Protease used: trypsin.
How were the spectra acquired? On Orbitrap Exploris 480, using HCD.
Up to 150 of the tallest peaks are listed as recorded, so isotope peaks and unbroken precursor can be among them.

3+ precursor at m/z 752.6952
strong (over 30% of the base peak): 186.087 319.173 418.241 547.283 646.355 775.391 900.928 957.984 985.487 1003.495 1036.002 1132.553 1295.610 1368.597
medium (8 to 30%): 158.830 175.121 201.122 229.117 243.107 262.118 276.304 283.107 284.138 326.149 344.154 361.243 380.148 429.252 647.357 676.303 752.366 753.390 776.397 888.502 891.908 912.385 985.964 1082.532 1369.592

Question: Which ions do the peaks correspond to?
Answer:
175.121: y1
319.173: y3
418.241: y4
547.283: y5
646.355: y6
775.391: y7
1003.495: y9
1132.553: y10
1295.610: y11
985.487: y17(2+)
1036.002: y18(2+)
186.087: b2
344.154: b4
1368.597: b12
891.908: y15-NH3(2+)
326.149: b4-H2O
676.303: b12-NH3(2+)
201.122: DI-CO internal
229.117: DI internal
262.118: NF internal
647.357: y6 isotope
776.397: y7 isotope
1369.592: b12 isotope

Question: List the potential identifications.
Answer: ANTGINFDKYEDIEVEVSGR
ID confidence: 0.99
Other candidates: none in contention

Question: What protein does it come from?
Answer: RNA helicase (RvY_01609-1, A0A1D1UKD7, Ramazzottius varieornatus), residues 309 to 328.

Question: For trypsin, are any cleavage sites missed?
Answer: The peptide has 1, after K9.

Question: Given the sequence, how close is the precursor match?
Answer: The m/z calculates to 752.6975, so the error is -3.0 ppm.